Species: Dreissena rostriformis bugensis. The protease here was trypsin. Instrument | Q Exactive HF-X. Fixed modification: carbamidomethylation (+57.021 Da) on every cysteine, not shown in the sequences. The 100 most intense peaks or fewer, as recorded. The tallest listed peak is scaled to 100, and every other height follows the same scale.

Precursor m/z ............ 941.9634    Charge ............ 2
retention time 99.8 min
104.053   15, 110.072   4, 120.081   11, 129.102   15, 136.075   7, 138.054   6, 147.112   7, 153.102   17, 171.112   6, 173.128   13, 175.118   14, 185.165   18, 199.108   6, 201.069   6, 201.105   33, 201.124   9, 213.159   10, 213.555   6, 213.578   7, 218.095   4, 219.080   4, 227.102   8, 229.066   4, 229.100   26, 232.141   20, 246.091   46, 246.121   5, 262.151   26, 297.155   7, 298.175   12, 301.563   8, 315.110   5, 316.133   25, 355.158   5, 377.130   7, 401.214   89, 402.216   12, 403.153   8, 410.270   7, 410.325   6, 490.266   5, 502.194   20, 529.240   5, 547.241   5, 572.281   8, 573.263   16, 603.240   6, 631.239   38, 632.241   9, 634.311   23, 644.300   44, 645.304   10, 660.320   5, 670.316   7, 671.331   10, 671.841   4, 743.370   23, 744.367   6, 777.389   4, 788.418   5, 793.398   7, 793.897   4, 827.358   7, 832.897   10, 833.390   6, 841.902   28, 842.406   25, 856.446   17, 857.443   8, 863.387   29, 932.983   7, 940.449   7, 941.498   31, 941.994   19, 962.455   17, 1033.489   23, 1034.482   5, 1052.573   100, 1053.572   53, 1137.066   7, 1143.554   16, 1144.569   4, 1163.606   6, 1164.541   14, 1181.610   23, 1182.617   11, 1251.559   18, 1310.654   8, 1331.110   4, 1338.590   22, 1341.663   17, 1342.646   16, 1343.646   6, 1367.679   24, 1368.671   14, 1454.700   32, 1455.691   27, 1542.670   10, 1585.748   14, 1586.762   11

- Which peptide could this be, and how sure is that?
  SLPMSGEDPVLIAGDPER
Probability correct: 98%

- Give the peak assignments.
  imm M 104.053; a2 173.128; y1 175.118; b2 201.124; b3 298.175; internal PMS 316.133; y3 401.214; y3 13C 402.216; internal PMSGE 502.194; b6 573.263; y6 644.300; y6 13C 645.304; y16-H2O²⁺ 832.897; y16²⁺ 841.902; y16²⁺ 13C 842.406; y11-H2O 1163.606; y11 1181.610; y11 13C 1182.617; b13 1310.654; b14 1367.679; b14 13C 1368.671; y14 1454.700; y14 13C 1455.691; y15 1585.748; y15 13C 1586.762
Probable second peptide in the scan: LVEGFSSMAVNDGSLDSR (2+, m/z 942.45): b2 213.159; y2 262.151; y6 634.311; y8 863.387; y9 962.455; y10 1033.489; y12 1251.559; y13 1338.590; y15 1542.670